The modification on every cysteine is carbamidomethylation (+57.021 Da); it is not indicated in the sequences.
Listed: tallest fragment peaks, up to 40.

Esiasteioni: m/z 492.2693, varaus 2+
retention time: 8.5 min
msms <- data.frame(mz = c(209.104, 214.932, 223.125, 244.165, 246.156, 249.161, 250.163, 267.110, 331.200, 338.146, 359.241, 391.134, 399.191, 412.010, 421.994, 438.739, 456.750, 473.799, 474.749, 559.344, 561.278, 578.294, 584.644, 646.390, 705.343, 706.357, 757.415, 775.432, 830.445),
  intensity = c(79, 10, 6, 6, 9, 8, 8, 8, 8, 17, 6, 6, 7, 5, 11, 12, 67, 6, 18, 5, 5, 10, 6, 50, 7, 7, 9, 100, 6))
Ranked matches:
#1 AHESK(+72.02)LAR (85%)
Mods: lactylation on K5
Calculated mass: 982.5196 Da
Precursor mass error: +4.5 ppm
Share of listed intensity explained: 69%
Bond coverage: 5 of 7
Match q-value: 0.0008
Species: Homo sapiens
Order not fixed by the main ion series: S4-K5, A7-R8
Marked peaks:
- y6, 775.432
- b2, 209.104
- y7(2+), 456.750
- y5, 646.390
- b3, 338.146
- y2, 246.156
- y6-H2O, 757.415
- HE internal, 267.110
- y3, 359.241

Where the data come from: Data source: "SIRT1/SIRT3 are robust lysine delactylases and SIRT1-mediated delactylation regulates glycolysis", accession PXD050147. Sampled organism(s): Homo sapiens. HepG2 cell lysates were digested in solution with trypsin. Peptides were enriched with pan anti-Kla or pan anti-Kac antibody beads in NETN buffer, eluted with 0.1% TFA, and analysed label-free on a Q Exactive HF. Sample details: strain: HepG2; material: cells; health: hepatoblastoma; genotype: wild type; extract: lysine lactylation peptide enrichment (pan anti-Kla). The digest was prepared with trypsin. Run on Q Exactive HF, fragmented with HCD.